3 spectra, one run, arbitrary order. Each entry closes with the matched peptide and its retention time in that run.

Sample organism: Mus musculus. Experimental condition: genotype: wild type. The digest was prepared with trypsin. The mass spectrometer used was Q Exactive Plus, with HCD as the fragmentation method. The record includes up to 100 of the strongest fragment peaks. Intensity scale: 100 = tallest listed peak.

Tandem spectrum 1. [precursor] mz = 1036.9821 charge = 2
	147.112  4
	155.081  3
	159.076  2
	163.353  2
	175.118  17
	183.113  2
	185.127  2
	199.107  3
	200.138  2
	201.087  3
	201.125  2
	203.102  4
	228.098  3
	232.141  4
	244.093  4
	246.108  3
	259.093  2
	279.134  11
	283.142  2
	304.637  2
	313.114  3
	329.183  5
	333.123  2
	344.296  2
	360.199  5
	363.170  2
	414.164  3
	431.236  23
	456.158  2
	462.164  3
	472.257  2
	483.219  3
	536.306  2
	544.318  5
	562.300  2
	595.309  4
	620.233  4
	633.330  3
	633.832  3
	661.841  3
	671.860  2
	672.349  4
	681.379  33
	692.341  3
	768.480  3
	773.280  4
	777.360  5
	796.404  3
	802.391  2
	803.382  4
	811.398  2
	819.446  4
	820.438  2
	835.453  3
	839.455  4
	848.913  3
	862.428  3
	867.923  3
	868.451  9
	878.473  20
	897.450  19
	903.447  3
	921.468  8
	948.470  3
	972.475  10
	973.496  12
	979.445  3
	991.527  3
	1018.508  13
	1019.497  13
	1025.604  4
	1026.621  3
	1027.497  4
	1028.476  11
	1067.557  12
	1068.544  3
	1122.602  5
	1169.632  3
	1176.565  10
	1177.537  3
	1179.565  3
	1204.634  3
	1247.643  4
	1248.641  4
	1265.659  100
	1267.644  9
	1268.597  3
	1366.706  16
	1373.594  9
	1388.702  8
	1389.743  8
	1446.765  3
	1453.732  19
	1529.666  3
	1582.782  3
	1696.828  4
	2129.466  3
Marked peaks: y1 +R (175.118), y2 +G (232.141), y3 +Q (360.199), y4 +A (431.236), y5 +I (544.318), y6 +H (681.379), y7 +D (796.404), y8 +T (897.450), y10 +GI (1067.557), y12 +PT (1265.659), y12^2+ (633.330), y13 +T (1366.706), y14 +S (1453.732), y15 +E (1582.782), y16 +N (1696.828), y16^2+ (848.913), b2 +SA (159.076), b3 +S (246.108), b6 +MNE (620.233), y12-H2O (1247.643), y12-NH3 (1248.641), b3-H2O (228.098), parent-NH3^2+ (1028.476), int(IA) (185.127), int(TP) (199.107), int(NE) (244.093), int(SMN) (333.123), int(SMNE) (462.164), y12^2+ M+1 (633.832)
Suggested sequence: SASMNESTPTGITDHIAQGR
ID confidence: 99%
Eluted at 71.2 min

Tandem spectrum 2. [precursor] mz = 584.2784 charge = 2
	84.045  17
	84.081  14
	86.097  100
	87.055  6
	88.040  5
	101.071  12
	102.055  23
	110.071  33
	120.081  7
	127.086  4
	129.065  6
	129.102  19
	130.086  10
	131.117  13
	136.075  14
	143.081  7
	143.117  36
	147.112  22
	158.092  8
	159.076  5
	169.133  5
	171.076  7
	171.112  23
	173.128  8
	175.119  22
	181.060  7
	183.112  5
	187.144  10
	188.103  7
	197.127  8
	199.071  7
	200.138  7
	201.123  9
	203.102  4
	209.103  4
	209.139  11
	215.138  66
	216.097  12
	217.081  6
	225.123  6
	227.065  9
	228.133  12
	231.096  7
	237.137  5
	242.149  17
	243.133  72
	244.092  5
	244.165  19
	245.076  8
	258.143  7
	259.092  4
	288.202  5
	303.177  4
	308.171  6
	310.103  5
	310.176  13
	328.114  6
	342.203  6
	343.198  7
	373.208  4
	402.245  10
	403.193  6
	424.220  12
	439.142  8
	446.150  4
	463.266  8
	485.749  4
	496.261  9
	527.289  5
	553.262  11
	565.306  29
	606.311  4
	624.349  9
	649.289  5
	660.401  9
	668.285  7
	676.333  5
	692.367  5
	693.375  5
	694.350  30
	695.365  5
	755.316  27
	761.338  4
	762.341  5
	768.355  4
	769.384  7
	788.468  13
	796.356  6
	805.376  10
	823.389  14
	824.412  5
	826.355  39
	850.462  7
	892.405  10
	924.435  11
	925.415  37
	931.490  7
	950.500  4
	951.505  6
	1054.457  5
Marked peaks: y1 +K (147.112), y2 +Y (310.176), y3 +N (424.220), y4 +E (553.262), y5 +D (668.285), y6 +S (755.316), y7 +A (826.355), y8 +V (925.415), y9 +Q(deam) (1054.457), b2 +LQ(deam) (243.133), b3 +V (342.203), y1-H2O (129.102), y1-NH3 (130.086), b2-H2O (225.123), a2 (215.138), int(VAS) (258.143), int(SDEN) (446.150), imm E-H2O (84.045), imm K-NH3 (84.081), imm L/I (86.097), imm N (87.055), imm D (88.040), imm E (102.055), imm Y (136.075)
Suggested sequence: LQ(deam)VASDENYK
ID confidence: 99%
Eluted at 47.1 min

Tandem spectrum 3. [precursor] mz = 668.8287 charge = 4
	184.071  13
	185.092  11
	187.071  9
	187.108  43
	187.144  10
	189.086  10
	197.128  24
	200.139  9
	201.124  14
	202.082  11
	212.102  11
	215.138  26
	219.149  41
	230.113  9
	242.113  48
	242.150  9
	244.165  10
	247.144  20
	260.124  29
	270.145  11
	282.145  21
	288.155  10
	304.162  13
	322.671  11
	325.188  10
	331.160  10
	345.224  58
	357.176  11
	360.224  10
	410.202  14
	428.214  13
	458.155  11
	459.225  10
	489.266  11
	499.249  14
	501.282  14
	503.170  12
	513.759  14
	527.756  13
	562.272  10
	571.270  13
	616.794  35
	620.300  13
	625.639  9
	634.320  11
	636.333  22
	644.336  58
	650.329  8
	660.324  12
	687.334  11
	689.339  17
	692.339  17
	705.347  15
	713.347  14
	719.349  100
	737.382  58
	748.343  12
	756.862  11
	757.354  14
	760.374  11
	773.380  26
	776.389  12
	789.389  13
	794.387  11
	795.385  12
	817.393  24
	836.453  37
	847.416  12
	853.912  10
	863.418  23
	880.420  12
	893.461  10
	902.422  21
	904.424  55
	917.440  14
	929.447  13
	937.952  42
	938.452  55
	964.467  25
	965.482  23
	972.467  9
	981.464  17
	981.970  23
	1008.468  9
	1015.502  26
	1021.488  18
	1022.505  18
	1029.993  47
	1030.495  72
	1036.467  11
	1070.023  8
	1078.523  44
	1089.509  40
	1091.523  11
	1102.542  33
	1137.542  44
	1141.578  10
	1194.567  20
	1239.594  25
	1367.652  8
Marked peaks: y3 +GIR (345.224), y6 +PSN(deam) (644.336), y6^2+ (322.671), y7 +E (773.380), y8 +E (902.422), y9 +L (1015.502), y10 +S (1102.542), y11 +H (1239.594), y11^2+ (620.300), y12 +Q (1367.652), y15^2+ +TTH (853.912), y17^2+ +PA (937.952), y17^3+ (625.639), y18^2+ +S (981.464), y19^2+ +P (1029.993), y20^2+ +P (1078.523), y20^3+ (719.349), b2 +SV (187.108), b3 +T (288.155), y16-H2O^2+ (880.420), y17-NH3^2+ (929.447), y18-H2O^2+ (972.467), y19-NH3^2+ (1021.488), b3-H2O (270.145), b4-H2O (357.176), b5-H2O (428.214), b6-H2O (499.249), int(SAA-H2O) (212.102), int(SAA) (230.113), int(TSA-H2O) (242.113), int(TSA) (260.124), int(PPS) (282.145), int(TSAA) (331.160), y17^2+ M+1 (938.452), y18^2+ M+1 (981.970), y19^2+ M+1 (1030.495)
Suggested sequence: SVTSAAPPSPATTHQHSLEEPSN(deam)GIR
ID confidence: 95%
Eluted at 63.3 min